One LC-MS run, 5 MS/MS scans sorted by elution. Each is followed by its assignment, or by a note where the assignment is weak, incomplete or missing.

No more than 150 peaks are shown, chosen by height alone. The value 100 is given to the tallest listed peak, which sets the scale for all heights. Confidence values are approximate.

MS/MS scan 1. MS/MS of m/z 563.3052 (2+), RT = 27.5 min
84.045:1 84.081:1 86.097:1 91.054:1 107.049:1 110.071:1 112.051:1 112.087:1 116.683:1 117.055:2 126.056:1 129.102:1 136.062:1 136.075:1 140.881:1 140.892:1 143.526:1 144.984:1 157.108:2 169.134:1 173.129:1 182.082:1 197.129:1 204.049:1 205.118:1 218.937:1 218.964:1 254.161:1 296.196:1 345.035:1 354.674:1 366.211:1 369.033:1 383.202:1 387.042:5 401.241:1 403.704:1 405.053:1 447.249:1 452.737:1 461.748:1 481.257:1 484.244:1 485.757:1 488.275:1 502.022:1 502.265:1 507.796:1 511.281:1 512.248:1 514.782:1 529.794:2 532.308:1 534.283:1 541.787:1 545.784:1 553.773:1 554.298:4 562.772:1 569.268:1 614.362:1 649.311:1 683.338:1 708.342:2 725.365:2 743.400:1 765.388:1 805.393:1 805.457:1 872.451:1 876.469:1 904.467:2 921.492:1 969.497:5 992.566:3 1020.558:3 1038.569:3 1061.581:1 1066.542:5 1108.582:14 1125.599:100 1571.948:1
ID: RPEEGRPVVS (prob. 90%)
Elemental formula: C47H80N16O16
Calculated monoisotopic mass: 1124.5938 Da
Intensity explained: 73%
Source protein: Microtubule-associated protein 4 (MAP4, P27816)
Protein positions: 670-679
Residues the ladder does not order: P7-V8
Explained peaks: immonium E-H2O 84.045; immonium R-NH3 112.087; y2 205.118; b2 254.161; b6-NH3^2+ 354.674; b3 383.202; y4 401.241; b8-NH3^2+ 452.737; b9-NH3^2+ 502.265; b4 512.248; prec-H2O^2+ 554.298; b5 569.268; y6 614.362; b6-NH3 708.342; b6 725.365; y7 743.400; b7-NH3 805.393; y8 872.451; b8-NH3 904.467; b8 921.492; y9 969.497; a9 992.566; b9 1020.558; prec 1125.599

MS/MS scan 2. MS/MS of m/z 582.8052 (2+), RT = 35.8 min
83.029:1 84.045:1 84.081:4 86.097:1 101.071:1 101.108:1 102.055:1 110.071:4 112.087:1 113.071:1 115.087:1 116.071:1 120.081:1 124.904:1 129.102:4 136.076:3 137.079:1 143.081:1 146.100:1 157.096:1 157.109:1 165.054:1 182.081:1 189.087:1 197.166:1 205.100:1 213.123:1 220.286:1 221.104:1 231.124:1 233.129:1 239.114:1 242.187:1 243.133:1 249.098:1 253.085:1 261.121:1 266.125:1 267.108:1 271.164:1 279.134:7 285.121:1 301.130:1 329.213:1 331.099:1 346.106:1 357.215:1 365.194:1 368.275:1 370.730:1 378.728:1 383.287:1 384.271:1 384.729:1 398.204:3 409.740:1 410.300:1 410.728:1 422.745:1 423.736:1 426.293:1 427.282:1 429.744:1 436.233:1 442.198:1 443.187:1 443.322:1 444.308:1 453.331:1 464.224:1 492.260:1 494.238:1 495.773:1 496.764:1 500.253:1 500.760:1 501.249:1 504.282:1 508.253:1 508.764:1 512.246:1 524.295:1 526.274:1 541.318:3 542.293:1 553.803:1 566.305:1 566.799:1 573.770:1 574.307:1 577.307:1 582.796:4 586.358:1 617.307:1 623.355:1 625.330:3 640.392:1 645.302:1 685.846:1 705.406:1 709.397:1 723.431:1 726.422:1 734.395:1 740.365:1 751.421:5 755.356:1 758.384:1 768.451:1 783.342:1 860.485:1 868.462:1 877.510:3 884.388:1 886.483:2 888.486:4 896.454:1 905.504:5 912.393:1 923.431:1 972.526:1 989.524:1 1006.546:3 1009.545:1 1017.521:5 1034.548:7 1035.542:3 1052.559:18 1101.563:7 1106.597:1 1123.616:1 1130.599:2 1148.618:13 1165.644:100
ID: KLDTKHYPY (prob. 60%)
Explained peaks: immonium K-NH3 84.081; immonium L/I 86.097; a1 101.108; immonium H 110.071; immonium Y 136.076; immonium Y iso1 137.079; y1 182.081; b2 242.187; y2-H2O 261.121; y2 279.134; a3 329.213; b3 357.215; y3 442.198; b8^2+ 492.260; b5 586.358; b6-H2O 705.406; b7-H2O 868.462; b7 886.483; y7 923.431
Probably co-isolated: RIRDVQHEL, charge 2, m/z 583.33; its peaks: y3 398.204; b3 426.293; b4 541.318; y5 625.330; b5 640.392; b6 768.451; y7 896.454; b7 905.504; y8 1009.545; b8 1034.548

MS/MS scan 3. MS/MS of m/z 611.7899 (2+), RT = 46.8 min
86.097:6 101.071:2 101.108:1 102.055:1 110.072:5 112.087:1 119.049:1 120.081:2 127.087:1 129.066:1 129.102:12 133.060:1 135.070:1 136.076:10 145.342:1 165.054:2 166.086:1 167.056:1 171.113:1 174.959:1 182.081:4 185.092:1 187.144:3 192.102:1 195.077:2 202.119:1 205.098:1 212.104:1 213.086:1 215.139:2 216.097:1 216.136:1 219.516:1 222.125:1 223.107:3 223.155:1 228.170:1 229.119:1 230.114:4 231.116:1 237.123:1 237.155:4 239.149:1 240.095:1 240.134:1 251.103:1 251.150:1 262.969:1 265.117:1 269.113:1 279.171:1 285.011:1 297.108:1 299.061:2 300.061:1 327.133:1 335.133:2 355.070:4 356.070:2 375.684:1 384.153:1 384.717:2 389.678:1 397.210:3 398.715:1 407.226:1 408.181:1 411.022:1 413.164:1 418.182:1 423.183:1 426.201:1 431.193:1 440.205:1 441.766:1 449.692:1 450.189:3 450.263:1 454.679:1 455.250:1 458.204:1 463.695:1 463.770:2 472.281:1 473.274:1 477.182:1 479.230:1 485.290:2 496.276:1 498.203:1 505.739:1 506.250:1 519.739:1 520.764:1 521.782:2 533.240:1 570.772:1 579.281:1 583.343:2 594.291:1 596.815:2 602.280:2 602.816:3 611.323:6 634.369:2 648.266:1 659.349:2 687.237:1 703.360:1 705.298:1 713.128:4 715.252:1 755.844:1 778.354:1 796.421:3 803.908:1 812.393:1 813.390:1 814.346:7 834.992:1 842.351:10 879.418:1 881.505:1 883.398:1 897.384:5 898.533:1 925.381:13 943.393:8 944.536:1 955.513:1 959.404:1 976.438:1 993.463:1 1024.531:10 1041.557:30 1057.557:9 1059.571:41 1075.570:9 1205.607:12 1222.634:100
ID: TQNGYYVKSY (prob. 90%)
Elemental formula: C56H79N13O18
Calculated monoisotopic mass: 1221.5666 Da
Intensity explained: 8%
Source protein: Neuropilin-2 (NRP2, O60462)
Protein positions: 352-361
Residues the ladder does not order: T1-Q2, G4-Y5
Explained peaks: immonium Q 101.071; immonium K 101.108; immonium Y 136.076; y1 182.081; a2 202.119; b2-H2O 212.104; b2-NH3 213.086; b2 230.114; b2 iso1 231.116; y2-H2O 251.103; y2 269.113; b3-NH3 327.133; b4-NH3 384.153; y3 397.210; y4 496.276; y5 659.349; y7 879.418; y8-NH3 976.438; y8 993.463

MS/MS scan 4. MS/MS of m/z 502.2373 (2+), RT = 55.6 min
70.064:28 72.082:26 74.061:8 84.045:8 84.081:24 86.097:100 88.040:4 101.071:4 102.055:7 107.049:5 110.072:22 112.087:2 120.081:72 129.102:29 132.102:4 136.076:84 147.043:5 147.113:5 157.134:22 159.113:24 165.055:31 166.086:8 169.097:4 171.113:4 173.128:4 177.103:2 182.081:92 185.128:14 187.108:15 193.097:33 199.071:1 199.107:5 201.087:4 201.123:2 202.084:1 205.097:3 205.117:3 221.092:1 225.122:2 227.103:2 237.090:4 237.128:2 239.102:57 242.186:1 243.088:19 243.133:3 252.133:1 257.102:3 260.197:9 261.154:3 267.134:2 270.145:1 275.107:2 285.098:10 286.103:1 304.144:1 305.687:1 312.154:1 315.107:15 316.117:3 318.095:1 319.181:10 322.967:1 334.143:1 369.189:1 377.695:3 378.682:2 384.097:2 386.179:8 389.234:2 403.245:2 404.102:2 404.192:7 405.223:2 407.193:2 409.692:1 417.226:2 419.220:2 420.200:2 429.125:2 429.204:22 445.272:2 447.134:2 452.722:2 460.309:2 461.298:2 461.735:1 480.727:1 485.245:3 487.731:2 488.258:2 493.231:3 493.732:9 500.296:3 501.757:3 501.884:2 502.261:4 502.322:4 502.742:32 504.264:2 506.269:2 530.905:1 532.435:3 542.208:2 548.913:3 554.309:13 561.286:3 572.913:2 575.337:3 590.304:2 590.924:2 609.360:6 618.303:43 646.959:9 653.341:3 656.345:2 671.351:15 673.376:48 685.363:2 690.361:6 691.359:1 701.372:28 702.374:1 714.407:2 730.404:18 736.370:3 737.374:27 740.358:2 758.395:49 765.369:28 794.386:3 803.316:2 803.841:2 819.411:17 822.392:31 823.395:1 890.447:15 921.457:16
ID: RM(ox)LSGGFGY (prob. 95%)
Elemental formula: C44H66N12O13S
Calculated monoisotopic mass: 1002.4593 Da
Intensity explained: 44%
Source protein: Myeloid leukemia factor 2 (MLF2, Q15773)
Protein positions: 29-37
Residues the ladder does not order: R1-M2
Explained peaks: immonium L/I 86.097; immonium R-NH3 112.087; immonium F 120.081; immonium Y 136.076; y1 182.081; int. SGG 202.084; y2-H2O 221.092; y2 239.102; b2 304.144; a3 389.234; b3 417.226; prec-H2O^2+ 493.231; b4 504.264; b5 561.286; a6 590.304; b6 618.303; b7-CH4SO 701.372; b7-CH4SO iso1 702.374; a7 737.374; b8-CH4SO 758.395; b7 765.369; b8 822.392; b8 iso1 823.395
Probably co-isolated: LAEDDSILK, charge 2, m/z 502.27; its peaks: y1 147.113; b2 185.128; y2 260.197; y4 460.309; y5 575.337; y7 819.411; y8 890.447

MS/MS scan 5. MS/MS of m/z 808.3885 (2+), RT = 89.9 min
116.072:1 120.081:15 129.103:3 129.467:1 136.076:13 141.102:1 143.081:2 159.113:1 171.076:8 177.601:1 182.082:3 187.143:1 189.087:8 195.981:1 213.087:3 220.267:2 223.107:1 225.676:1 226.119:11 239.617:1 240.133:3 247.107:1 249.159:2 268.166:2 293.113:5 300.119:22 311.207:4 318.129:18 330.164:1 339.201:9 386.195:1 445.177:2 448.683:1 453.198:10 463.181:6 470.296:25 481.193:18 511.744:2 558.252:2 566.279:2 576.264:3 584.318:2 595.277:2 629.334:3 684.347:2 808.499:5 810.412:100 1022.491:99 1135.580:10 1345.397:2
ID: STEYIPDPERVFY (prob. 99%)
Elemental formula: C75H106N16O24
Calculated monoisotopic mass: 1614.7566 Da
Intensity explained: 78%
Source protein: Protein RRP5 homolog (PDCD11, Q14690)
Protein positions: 575-587
Residues the ladder does not order: S1-T2, P6-D7, P8-E9, R10-F12
Explained peaks: immonium F 120.081; immonium Y 136.076; b2-H2O 171.076; y1 182.082; b2 189.087; int. PD 213.087; int. EY 293.113; b3-H2O 300.119; b3 318.129; a4 453.198; b4-H2O 463.181; b4 481.193; y8^2+ 511.744; b5-H2O 576.264; y4 584.318; y6 810.412; y8 1022.491; y9 1135.580

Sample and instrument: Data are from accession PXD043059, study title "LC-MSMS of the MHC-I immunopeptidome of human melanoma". Taxon: Homo sapiens. Sample conditions: extract: MHC class I immunoprecipitated peptides. Prep note: protease digestion skipped. Instrument for these spectra: orbitrap.